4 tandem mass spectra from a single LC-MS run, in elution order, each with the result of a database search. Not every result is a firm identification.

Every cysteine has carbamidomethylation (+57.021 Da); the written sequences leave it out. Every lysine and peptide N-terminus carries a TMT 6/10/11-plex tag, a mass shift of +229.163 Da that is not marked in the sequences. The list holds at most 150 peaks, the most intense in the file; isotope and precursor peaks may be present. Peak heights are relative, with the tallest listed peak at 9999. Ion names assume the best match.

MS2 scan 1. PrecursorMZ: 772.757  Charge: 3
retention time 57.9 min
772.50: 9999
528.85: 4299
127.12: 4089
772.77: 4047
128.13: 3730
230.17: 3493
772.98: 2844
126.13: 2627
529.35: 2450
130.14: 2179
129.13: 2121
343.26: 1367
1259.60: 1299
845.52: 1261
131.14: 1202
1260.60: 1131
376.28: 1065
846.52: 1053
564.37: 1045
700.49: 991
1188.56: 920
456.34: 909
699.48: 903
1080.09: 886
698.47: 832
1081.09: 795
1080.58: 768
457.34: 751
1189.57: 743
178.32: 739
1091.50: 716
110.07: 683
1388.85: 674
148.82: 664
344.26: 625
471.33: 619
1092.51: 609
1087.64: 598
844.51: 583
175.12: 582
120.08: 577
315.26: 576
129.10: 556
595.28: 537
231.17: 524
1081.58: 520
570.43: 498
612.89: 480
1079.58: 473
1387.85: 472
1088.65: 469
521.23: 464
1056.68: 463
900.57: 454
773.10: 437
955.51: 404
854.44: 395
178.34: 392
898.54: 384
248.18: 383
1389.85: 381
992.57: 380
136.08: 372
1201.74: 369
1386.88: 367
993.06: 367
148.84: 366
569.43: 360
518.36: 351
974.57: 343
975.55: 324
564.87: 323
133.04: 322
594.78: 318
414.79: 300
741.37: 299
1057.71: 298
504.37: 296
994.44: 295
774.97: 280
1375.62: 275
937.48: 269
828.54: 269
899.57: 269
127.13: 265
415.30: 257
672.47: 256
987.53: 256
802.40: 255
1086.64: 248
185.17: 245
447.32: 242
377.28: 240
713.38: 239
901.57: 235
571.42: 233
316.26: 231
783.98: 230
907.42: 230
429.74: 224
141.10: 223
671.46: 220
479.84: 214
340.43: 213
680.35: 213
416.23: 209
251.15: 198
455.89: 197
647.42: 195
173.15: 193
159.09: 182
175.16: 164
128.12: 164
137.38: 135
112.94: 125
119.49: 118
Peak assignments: {"175.12": "y1", "521.23": "y3", "907.42": "y7", "994.44": "y8", "1091.50": "y9", "1188.56": "y10", "594.78": "y10 2+", "1259.60": "y11", "343.26": "b1", "414.79": "b3 2+", "471.33": "b4 2+", "1056.68": "b5", "528.85": "b5 2+", "564.37": "b6 2+", "612.89": "b7 2+", "783.98": "b11 2+", "774.97": "b11-H2O 2+", "315.26": "a1", "133.04": "immonium C(cam)", "159.09": "immonium W", "230.17": "cleaved tag", "126.13": "reporter ion", "127.12": "reporter ion", "127.13": "reporter ion", "128.13": "reporter ion", "129.13": "reporter ion", "130.14": "reporter ion", "131.14": "reporter ion", "231.17": "cleaved tag M+1", "316.26": "a1 M+1", "344.26": "b1 M+1", "415.30": "b3 2+ M+1", "529.35": "b5 2+ M+1", "564.87": "b6 2+ M+1", "595.28": "y10 2+ M+1", "1092.51": "y9 M+1", "1189.57": "y10 M+1", "1260.60": "y11 M+1"}
Peptide candidates:
1) LQKIDAPPSASVEWCR as its M+1 isotope - 99%
Monoisotopic mass: 2314.2509 Da; Explained intensity: 46%; Cleavages seen: 11 of 15; Protein: DENN domain-containing protein 4C (DENND4C, Q5VZ89); Neutral mass: 2315.249 Da (M+1 peak); Order taken from the database: Q2-K3, A10-S11, V12-E13, W14-C15

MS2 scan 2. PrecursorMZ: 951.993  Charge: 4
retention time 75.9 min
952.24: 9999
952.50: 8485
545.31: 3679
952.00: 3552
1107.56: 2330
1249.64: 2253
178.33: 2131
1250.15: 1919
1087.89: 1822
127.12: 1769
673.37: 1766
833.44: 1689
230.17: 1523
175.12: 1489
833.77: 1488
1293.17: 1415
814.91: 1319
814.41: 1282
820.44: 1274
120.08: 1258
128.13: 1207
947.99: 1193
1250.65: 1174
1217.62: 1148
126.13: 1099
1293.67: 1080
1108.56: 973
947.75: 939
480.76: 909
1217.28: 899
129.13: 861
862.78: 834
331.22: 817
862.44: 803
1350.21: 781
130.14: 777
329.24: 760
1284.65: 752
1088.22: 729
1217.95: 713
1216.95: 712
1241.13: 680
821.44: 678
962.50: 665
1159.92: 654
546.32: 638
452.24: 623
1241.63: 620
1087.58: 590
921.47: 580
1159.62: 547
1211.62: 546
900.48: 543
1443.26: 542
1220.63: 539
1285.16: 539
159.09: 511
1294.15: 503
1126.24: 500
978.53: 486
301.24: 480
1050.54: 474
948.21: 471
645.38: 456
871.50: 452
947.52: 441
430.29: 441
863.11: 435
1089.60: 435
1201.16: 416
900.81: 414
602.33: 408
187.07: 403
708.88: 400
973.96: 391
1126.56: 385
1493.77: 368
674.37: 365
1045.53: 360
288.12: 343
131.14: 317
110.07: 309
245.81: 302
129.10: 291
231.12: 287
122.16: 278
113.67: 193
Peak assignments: {"175.12": "y1", "331.22": "y2", "814.41": "y14 2+", "1050.54": "y16 2+", "1249.64": "y20 2+", "833.44": "y20 3+", "1293.17": "y21 2+", "862.44": "y21 3+", "1087.58": "y28 3+", "329.24": "b1", "430.29": "b2", "545.31": "b3", "602.33": "b4", "673.37": "b5", "820.44": "b6", "921.47": "b7", "1107.56": "b9", "1220.63": "b10", "1089.60": "b17 2+", "1241.13": "y20-NH3 2+", "1284.65": "y21-NH3 2+", "301.24": "a1", "645.38": "a5", "947.75": "precursor-NH3 4+", "187.07": "internal GE", "871.50": "internal PGMIKD", "110.07": "immonium H", "120.08": "immonium F", "159.09": "immonium W", "230.17": "cleaved tag", "126.13": "reporter ion", "127.12": "reporter ion", "128.13": "reporter ion", "129.13": "reporter ion", "130.14": "reporter ion", "131.14": "reporter ion", "546.32": "b3 M+1", "674.37": "b5 M+1", "814.91": "y14 2+ M+1", "821.44": "b6 M+1", "833.77": "y20 3+ M+1", "862.78": "y21 3+ M+1", "863.11": "y21 3+ M+2", "947.99": "precursor-NH3 4+ M+1", "1108.56": "b9 M+1", "1241.63": "y20-NH3 2+ M+1", "1250.15": "y20 2+ M+1", "1250.65": "y20 2+ M+2", "1285.16": "y21-NH3 2+ M+1", "1293.67": "y21 2+ M+1"}
Peptide candidates:
1) VTN[Deamidated]GAFTGEISPGMIKDCGATWVVLGHSERR - 90%
Monoisotopic mass: 3803.9493 Da; Explained intensity: 54%; Cleavages seen: 14 of 30; Protein: Triosephosphate isomerase (TPI1, P60174); Neutral mass: 3803.943 Da; Order taken from the database: G8-E9, P12-I15, K16-D17, C18-E29

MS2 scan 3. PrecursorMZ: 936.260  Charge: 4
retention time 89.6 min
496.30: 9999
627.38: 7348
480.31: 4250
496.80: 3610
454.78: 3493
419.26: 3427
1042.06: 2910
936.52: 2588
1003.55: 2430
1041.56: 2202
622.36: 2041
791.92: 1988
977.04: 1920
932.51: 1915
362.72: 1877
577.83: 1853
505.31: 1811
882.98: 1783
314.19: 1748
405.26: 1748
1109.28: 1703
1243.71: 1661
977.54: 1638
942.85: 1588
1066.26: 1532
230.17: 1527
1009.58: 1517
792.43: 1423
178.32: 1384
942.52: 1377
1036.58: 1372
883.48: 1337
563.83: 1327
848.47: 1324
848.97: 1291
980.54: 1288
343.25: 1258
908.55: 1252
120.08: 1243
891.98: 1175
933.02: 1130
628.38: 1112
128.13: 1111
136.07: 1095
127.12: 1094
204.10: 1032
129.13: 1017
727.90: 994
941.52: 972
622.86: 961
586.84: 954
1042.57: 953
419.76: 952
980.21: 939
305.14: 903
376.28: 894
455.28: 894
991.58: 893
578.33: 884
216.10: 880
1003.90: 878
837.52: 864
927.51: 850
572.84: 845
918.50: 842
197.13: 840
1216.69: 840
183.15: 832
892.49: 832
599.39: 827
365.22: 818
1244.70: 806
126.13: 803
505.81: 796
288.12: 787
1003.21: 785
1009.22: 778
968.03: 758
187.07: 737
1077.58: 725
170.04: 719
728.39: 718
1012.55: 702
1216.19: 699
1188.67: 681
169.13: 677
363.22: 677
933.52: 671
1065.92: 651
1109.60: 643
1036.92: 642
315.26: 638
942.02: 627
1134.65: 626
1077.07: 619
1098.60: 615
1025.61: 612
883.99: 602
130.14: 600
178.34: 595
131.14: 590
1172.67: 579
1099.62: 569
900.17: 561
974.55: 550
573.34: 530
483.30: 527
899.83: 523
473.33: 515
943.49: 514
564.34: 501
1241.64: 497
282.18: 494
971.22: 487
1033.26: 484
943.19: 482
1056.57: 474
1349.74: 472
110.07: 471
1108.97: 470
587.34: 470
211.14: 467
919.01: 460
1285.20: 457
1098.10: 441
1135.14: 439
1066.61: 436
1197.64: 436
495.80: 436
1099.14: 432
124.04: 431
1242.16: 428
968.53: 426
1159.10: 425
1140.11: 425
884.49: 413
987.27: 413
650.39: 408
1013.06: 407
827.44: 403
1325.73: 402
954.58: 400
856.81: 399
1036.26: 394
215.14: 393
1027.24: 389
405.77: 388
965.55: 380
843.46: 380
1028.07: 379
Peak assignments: {"204.10": "y2", "305.14": "y3", "343.25": "b1", "480.31": "b2", "627.38": "b3", "314.19": "b3 2+", "362.72": "b4 2+", "837.52": "b5", "419.26": "b5 2+", "908.55": "b6", "454.78": "b6 2+", "505.31": "b7 2+", "1172.67": "b8", "586.84": "b8 2+", "1243.71": "b9", "622.36": "b9 2+", "1099.14": "b16 2+", "1134.65": "b17 2+", "1216.19": "b18 2+", "856.81": "b19 3+", "899.83": "b20 3+", "942.52": "b21 3+", "980.21": "b22 3+", "1009.22": "b23 3+", "1065.92": "b25 3+", "187.07": "y2-NH3", "288.12": "y3-NH3", "943.49": "y15-NH3 2+", "1241.64": "y21-NH3 2+", "991.58": "b7-H2O", "496.30": "b7-H2O 2+", "577.83": "b8-H2O 2+", "315.26": "a1", "599.39": "a3", "169.13": "internal PV-CO", "183.15": "internal PL-CO", "197.13": "internal PV", "211.14": "internal PL", "215.14": "internal IT", "216.10": "internal TN", "282.18": "internal PLA", "110.07": "immonium H", "120.08": "immonium F", "136.07": "immonium Y", "230.17": "cleaved tag", "126.13": "reporter ion", "127.12": "reporter ion", "128.13": "reporter ion", "129.13": "reporter ion", "130.14": "reporter ion", "131.14": "reporter ion", "363.22": "b4 2+ M+1", "419.76": "b5 2+ M+1", "455.28": "b6 2+ M+1", "496.80": "b7-H2O 2+ M+1", "505.81": "b7 2+ M+1", "578.33": "b8-H2O 2+ M+1", "587.34": "b8 2+ M+1", "622.86": "b9 2+ M+1", "628.38": "b3 M+1", "900.17": "b20 3+ M+1", "942.85": "b21 3+ M+1", "943.19": "b21 3+ M+2", "980.54": "b22 3+ M+1", "1066.26": "b25 3+ M+1", "1135.14": "b17 2+ M+1", "1216.69": "b18 2+ M+1", "1244.70": "b9 M+1"}
Peptide candidates:
1) IHFPLATYAPVISAEKAYHEQLSVAEITNA - 99%
Monoisotopic mass: 3741.0183 Da; Explained intensity: 56%; Cleavages seen: 20 of 29; Neutral mass: 3741.011 Da; Order taken from the database: P10-K16, V24-A25, E26-I27, N29-A30

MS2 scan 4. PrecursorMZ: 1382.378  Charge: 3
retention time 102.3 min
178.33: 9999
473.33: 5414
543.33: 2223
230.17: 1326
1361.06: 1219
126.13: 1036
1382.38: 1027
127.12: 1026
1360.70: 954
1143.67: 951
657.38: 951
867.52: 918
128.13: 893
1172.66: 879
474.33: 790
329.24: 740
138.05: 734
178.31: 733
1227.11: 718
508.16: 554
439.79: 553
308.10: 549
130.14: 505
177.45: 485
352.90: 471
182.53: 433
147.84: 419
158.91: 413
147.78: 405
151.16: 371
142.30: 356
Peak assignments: {"473.33": "y2", "1172.66": "y8", "329.24": "b1", "543.33": "b3", "657.38": "b4", "867.52": "b6", "1143.67": "b8", "230.17": "cleaved tag", "126.13": "reporter ion", "127.12": "reporter ion", "128.13": "reporter ion", "130.14": "reporter ion", "474.33": "y2 M+1"}
Peptide candidates:
1) VVDNPIYLSDM[Oxidation]GAALTGAESHELQDVLEETNIPK as its M+2 isotope - 60%
Neutral mass: 4144.112 Da (M+2 peak)

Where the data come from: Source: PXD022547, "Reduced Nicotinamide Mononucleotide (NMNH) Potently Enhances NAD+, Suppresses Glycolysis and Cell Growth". This one is from Homo sapiens. Digestion of the proteins employed trypsin. The fragmentation method was HCD, and the measurements were made on Orbitrap Fusion Lumos.